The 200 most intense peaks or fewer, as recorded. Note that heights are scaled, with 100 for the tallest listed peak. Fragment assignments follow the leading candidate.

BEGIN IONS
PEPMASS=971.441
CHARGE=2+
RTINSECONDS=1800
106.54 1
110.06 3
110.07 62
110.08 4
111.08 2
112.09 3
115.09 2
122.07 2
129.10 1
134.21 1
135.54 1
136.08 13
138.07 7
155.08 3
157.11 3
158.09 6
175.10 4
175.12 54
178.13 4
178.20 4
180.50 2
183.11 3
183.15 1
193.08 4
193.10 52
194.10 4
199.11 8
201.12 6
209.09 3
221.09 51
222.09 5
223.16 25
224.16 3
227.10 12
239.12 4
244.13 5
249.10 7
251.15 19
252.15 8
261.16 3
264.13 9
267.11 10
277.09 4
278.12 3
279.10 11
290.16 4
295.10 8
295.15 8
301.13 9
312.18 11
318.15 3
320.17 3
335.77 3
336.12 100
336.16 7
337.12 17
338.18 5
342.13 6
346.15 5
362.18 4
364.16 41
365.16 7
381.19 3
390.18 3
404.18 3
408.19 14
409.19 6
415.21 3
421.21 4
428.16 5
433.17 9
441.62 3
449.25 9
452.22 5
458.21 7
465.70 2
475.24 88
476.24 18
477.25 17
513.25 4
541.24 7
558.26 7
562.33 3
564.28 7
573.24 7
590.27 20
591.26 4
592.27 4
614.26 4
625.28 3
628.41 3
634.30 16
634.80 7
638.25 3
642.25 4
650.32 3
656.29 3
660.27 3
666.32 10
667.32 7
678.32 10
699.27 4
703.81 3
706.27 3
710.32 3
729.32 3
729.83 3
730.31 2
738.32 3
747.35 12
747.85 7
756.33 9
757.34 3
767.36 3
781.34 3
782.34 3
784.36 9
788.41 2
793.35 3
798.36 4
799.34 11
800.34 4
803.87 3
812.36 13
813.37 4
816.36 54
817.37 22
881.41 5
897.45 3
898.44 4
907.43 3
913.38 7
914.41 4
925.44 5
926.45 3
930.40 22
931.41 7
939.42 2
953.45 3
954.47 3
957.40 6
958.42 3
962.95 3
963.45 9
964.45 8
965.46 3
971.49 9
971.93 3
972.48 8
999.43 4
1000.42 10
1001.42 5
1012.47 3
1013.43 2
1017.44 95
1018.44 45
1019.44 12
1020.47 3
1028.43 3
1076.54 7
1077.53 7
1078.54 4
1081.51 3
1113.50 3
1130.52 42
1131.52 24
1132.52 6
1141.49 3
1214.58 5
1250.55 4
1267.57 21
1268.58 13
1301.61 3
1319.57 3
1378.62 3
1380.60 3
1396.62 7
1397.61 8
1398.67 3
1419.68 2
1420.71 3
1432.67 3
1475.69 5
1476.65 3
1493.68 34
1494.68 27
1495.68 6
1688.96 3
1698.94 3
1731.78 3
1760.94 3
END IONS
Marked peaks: 110.07: imm. H | 111.08: imm. H 13C | 112.09: imm. R-NH3 | 136.08: imm. Y | 157.11: y1-H2O+ | 158.09: y1-NH3+ | 175.12: y1+ | 183.11: int. IS-H2O | 193.10: a2+ | 194.10: a2+ 13C | 199.11: int. PE-CO | 201.12: int. IS | 209.09: int. PE-H2O | 221.09: b2+ | 222.09: b2+ 13C | 223.16: int. HI-CO | 224.16: int. HI-CO 13C | 227.10: int. PE | 239.12: int. EH-CO | 249.10: int. EH-H2O | 251.15: int. HI | 267.11: int. EH | 279.10: int. YD | 295.15: y2-NH3+ | 301.13: int. YH | 312.18: y2+ | 336.12: b3+ | 337.12: b3+ 13C | 338.18: int. HIS | 342.13: int. PED | 346.15: int. PEH-H2O | 364.16: int. PEH | 365.16: int. PEH 13C | 458.21: y3-NH3+ | 475.24: y3+ | 476.24: y3+ 13C | 477.25: int. LPEH | 564.28: int. PEHIS | 573.24: y4-NH3+ | 590.27: y4+ | 634.30: y10++ | 634.80: y10++ 13C | 642.25: int. PEDYH | 678.32: int. PEHISN | 747.35: y12++ | 747.85: y12++ 13C | 784.36: a7+ | 798.36: y6-H2O+ | 799.34: y6-NH3+ | 800.34: y6-NH3+ 13C | 812.36: b7+ | 813.37: b7+ 13C | 816.36: y6+ | 817.37: y6+ 13C | 897.45: a8+ | 907.43: b8-H2O+ | 913.38: y7-NH3+ | 925.44: b8+ | 926.45: b8+ 13C | 930.40: y7+ | 931.41: y7+ 13C | 999.43: y8-H2O+ | 1000.42: y8-NH3+ | 1001.42: y8-NH3+ 13C | 1012.47: b9+ | 1017.44: y8+ | 1018.44: y8+ 13C | 1019.44: y8+ 13C2 | 1113.50: y9-NH3+ | 1130.52: y9+ | 1131.52: y9+ 13C | 1132.52: y9+ 13C2 | 1250.55: y10-NH3+ | 1267.57: y10+ | 1268.58: y10+ 13C | 1378.62: y11-H2O+ | 1396.62: y11+ | 1397.61: y11+ 13C | 1476.65: y12-NH3+ | 1493.68: y12+ | 1494.68: y12+ 13C | 1495.68: y12+ 13C2
Proposed sequence: GYDLPEHISNPEDYHR
Estimated confidence: 0.99
Measured neutral mass: 1940.867 Da

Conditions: Experimental condition: run type: standard. Peptide fragmentation: HCD. Source: synthetic peptides.